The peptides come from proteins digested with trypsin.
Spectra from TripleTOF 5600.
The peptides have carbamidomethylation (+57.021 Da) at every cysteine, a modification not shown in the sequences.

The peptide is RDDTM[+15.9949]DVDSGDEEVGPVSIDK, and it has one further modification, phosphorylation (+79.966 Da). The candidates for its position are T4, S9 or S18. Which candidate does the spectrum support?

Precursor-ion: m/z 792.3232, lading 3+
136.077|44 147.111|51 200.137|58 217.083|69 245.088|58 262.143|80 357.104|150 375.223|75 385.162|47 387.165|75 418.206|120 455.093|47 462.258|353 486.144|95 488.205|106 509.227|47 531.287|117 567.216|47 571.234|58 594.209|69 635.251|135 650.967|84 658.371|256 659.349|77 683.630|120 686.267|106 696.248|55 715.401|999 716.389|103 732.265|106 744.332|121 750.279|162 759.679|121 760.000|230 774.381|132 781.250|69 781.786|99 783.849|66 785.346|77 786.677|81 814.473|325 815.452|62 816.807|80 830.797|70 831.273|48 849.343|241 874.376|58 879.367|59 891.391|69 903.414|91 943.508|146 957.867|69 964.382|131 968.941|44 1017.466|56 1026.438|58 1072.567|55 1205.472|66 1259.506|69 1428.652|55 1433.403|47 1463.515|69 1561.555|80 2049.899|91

The peptide is RDDTM[+15.9949]DVDS[+79.9663]GDEEVGPVSIDK, with the modification on S9. The evidence from b5 at 635.251, b6 at 750.279 and b7 at 849.343 fits S9 and not T4. Supporting ion data: y4 at 462.258, y7 at 715.401 and y8 at 814.473. Fit: S9, not S18.

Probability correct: 99%
Annotation: 147.11: y1; 217.08: internal-DT; 262.14: y2; 375.22: y3; 387.17: b3; 462.26: y4; 488.21: b4; 635.25: b5; 658.37: y6; 715.40: y7; 732.27: b6-H2O; 750.28: b6; 759.68: parent-H3PO4³⁺; 781.25: b13²⁺; 781.79: b14-H3PO4²⁺; 785.35: b7-CH4SO; 814.47: y8; 830.80: b14²⁺; 849.34: b7; 943.51: y9; 964.38: b8; 1072.57: y10; 1428.65: y14-H3PO4; 1463.52: b13-H3PO4